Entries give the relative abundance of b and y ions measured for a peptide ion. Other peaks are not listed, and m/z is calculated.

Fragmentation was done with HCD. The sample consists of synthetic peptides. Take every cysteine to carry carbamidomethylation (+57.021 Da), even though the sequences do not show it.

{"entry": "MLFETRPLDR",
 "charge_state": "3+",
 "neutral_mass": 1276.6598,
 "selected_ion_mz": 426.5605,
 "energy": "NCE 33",
 "peak_list": [[175.119,56,"y1+"],[245.132,6,"b2+"],[250.645,4,"y4++"],[290.146,3,"y2+"],[328.696,2,"y5++"],[379.219,58,"y6++"],[392.200,1,"b3+"],[403.230,1,"y3+"],[443.741,16,"y7++"],[500.283,37,"y4+"],[517.275,100,"y8++"],[573.817,62,"y9++"]]}

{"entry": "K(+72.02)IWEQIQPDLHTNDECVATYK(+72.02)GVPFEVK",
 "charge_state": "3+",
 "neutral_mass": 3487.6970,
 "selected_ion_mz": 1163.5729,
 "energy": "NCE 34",
 "peak_list": [[147.113,8,"y1+"],[246.181,13,"y2+"],[314.207,37,"b2+"],[500.287,30,"b3+"],[619.345,100,"y5+"],[629.329,12,"b4+"],[757.388,15,"b5+"],[775.435,18,"y7+"],[870.472,5,"b6+"],[975.551,13,"y8+"],[1138.614,6,"y9+"],[1239.662,14,"y10+"],[1310.699,10,"y11+"]]}

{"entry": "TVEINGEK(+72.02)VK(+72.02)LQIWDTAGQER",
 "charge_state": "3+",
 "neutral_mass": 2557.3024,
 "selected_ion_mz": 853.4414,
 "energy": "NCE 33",
 "peak_list": [[175.119,22,"y1+"],[201.123,7,"b2+"],[304.162,5,"y2+"],[432.220,4,"y3+"],[489.242,18,"y4+"],[560.279,11,"y5+"],[661.326,23,"y6+"],[776.353,32,"y7+"],[962.433,100,"y8+"],[1075.517,26,"y9+"],[1203.575,24,"y10+"]]}

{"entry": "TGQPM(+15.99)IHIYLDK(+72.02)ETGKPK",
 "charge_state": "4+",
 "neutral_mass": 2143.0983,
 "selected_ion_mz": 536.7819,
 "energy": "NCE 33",
 "peak_list": [[147.113,20,"y1+"],[159.076,61,"b2+"],[244.166,100,"y2+"],[265.668,14,"y5++"],[287.135,30,"b3+"],[287.168,13,"y7+++"],[372.261,8,"y3+"],[429.282,37,"y4+"],[430.248,26,"y7++"],[487.761,17,"y8++"],[530.330,83,"y5+"],[538.635,4,"y13+++"],[544.303,6,"y9++"],[619.997,50,"y15+++"],[625.835,16,"y10++"],[643.316,4,"b11++"],[659.372,58,"y6+"],[682.377,7,"y11++"],[750.906,12,"y12++"],[807.448,7,"y13++"],[859.488,21,"y7+"],[880.966,9,"y14++"],[894.450,4,"b8+"],[929.493,36,"y15++"],[974.515,40,"y8+"],[999.504,30,"b17++"],[1087.599,22,"y9+"],[1250.663,20,"y10+"],[1500.806,3,"y12+"]]}

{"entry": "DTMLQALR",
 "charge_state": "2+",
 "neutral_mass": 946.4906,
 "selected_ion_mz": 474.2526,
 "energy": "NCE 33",
 "peak_list": [[175.119,49,"y1+"],[217.082,26,"b2+"],[244.153,1,"y4++"],[288.203,9,"y2+"],[300.695,1,"y5++"],[348.122,6,"b3+"],[359.240,44,"y3+"],[461.206,2,"b4+"],[487.299,80,"y4+"],[600.383,100,"y5+"],[731.423,65,"y6+"],[832.471,1,"y7+"]]}

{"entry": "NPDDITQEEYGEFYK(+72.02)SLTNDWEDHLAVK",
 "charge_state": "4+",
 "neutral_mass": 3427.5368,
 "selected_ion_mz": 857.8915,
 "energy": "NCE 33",
 "peak_list": [[147.113,94,"y1+"],[212.103,27,"b2+"],[228.134,34,"y6+++"],[246.181,28,"y2+"],[317.218,49,"y3+"],[442.157,82,"b4+"],[555.241,76,"b5+"],[567.361,52,"y5+"],[656.289,40,"b6+"],[764.376,75,"y13++"],[784.347,29,"b7+"],[811.431,31,"y7+"],[864.434,76,"y14++"],[913.390,45,"b8+"],[945.965,43,"y15++"],[997.510,76,"y8+"],[1019.499,27,"y16++"],[1042.432,68,"b9+"],[1112.531,76,"y18++"],[1112.537,76,"y9+"],[1226.580,60,"y10+"],[1327.628,70,"y11+"],[1391.560,23,"b12+"],[1440.712,41,"y12+"],[1527.744,100,"y13+"]]}

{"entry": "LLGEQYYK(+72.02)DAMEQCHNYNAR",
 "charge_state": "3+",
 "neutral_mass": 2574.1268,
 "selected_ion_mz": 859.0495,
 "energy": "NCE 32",
 "peak_list": [[175.119,100,"y1+"],[227.175,10,"b2+"],[246.156,1,"y2+"],[284.197,2,"b3+"],[360.199,3,"y3+"],[387.686,4,"y6++"],[523.262,6,"y4+"],[637.305,11,"y5+"],[704.361,1,"b6+"],[757.348,1,"b12++"],[867.425,1,"b7+"],[1017.925,1,"y15++"]]}

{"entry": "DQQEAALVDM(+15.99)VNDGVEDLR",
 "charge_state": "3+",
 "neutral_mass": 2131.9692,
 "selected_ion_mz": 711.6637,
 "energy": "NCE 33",
 "peak_list": [[175.119,16,"y1+"],[244.093,16,"b2+"],[288.203,58,"y2+"],[372.151,10,"b3+"],[403.230,11,"y3+"],[459.220,2,"y8++"],[501.194,12,"b4+"],[532.273,32,"y4+"],[572.231,13,"b5+"],[631.341,8,"y5+"],[643.268,34,"b6+"],[688.362,58,"y6+"],[756.352,35,"b7+"],[803.389,32,"y7+"],[855.421,15,"b8+"],[917.432,100,"y8+"],[970.448,13,"b9+"],[1016.501,31,"y9+"]]}

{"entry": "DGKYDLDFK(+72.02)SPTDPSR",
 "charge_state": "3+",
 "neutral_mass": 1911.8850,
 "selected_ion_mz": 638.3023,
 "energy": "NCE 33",
 "peak_list": [[173.056,1,"b2+"],[175.119,15,"y1+"],[180.106,2,"y3++"],[262.151,2,"y2+"],[301.151,4,"b3+"],[336.669,28,"y6++"],[359.204,100,"y3+"],[380.185,4,"y7++"],[464.214,10,"b4+"],[474.231,8,"y4+"],[575.278,18,"y5+"],[579.241,12,"b5+"],[611.291,2,"y10++"],[672.331,85,"y6+"],[692.325,14,"b6+"],[759.363,79,"y7+"],[807.352,23,"b7+"],[954.420,19,"b8+"],[959.479,10,"y8+"],[1154.536,3,"b9+"],[1241.568,2,"b10+"]]}

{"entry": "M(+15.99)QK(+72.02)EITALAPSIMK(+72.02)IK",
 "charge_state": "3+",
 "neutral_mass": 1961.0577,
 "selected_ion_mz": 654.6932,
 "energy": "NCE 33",
 "peak_list": [[147.113,80,"y1+"],[260.197,72,"y2+"],[276.101,10,"b2+"],[303.134,2,"b4++"],[410.199,46,"b6++"],[445.718,17,"b7++"],[460.313,24,"y3+"],[476.217,30,"b3+"],[502.260,3,"b8++"],[605.260,51,"b4+"],[718.344,39,"b5+"],[819.392,24,"b6+"],[890.429,100,"b7+"],[1003.513,14,"b8+"],[1074.550,3,"b9+"]]}

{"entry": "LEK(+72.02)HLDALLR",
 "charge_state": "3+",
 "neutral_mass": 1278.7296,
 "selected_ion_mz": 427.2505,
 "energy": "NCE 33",
 "peak_list": [[175.119,42,"y1+"],[201.147,1,"y3++"],[243.134,7,"b2+"],[288.203,19,"y2+"],[290.658,3,"b4++"],[347.200,1,"b5++"],[401.287,13,"y3+"],[404.714,3,"b6++"],[419.251,70,"y7++"],[443.250,7,"b3+"],[472.324,82,"y4+"],[519.309,20,"y8++"],[553.316,1,"b9++"],[580.309,8,"b4+"],[583.830,8,"y9++"],[587.351,100,"y5+"],[700.435,93,"y6+"],[808.420,2,"b6+"],[837.494,60,"y7+"],[879.457,3,"b7+"],[992.541,1,"b8+"]]}

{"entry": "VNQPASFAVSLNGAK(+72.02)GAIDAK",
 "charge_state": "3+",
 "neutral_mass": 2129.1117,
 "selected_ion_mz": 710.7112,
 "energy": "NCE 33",
 "peak_list": [[147.113,28,"y1+"],[214.119,43,"b2+"],[218.150,45,"y2+"],[333.177,45,"y3+"],[342.177,37,"b3+"],[387.721,8,"y7++"],[423.240,3,"y8++"],[439.230,2,"b4+"],[446.261,22,"y4+"],[451.751,3,"y9++"],[508.772,5,"y10++"],[510.267,9,"b5+"],[517.298,13,"y5+"],[574.320,100,"y6+"],[597.299,13,"b6+"],[744.367,28,"b7+"],[774.436,57,"y7+"],[815.405,34,"b8+"],[842.936,2,"b17++"],[845.473,24,"y8+"],[894.978,2,"y18++"],[902.494,65,"y9+"],[914.473,10,"b9+"],[1001.505,10,"b10+"],[1016.537,79,"y10+"],[1114.589,2,"b11+"],[1129.621,17,"y11+"],[1216.653,35,"y12+"],[1315.722,9,"y13+"],[1386.759,6,"y14+"]]}

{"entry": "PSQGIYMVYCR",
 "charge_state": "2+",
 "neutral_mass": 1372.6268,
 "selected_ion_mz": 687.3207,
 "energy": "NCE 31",
 "peak_list": [[175.119,35,"y1+"],[185.092,16,"b2+"],[313.151,27,"b3+"],[335.150,13,"y2+"],[370.172,30,"b4+"],[483.256,4,"b5+"],[498.213,21,"y3+"],[597.281,21,"y4+"],[728.322,38,"y5+"],[876.428,1,"b8+"],[891.385,100,"y6+"],[1004.469,16,"y7+"],[1061.491,65,"y8+"],[1189.549,22,"y9+"],[1276.581,31,"y10+"]]}

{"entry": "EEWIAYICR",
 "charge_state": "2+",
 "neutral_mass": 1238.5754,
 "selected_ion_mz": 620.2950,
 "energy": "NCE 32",
 "peak_list": [[175.119,30,"y1+"],[259.092,24,"b2+"],[335.150,7,"y2+"],[341.671,2,"y5++"],[445.172,9,"b3+"],[448.234,9,"y3+"],[491.252,3,"y7++"],[555.774,1,"y8++"],[558.256,3,"b4+"],[611.297,54,"y4+"],[629.293,2,"b5+"],[682.334,100,"y5+"],[795.418,36,"y6+"],[905.440,1,"b7+"],[981.497,19,"y7+"],[1110.540,1,"y8+"]]}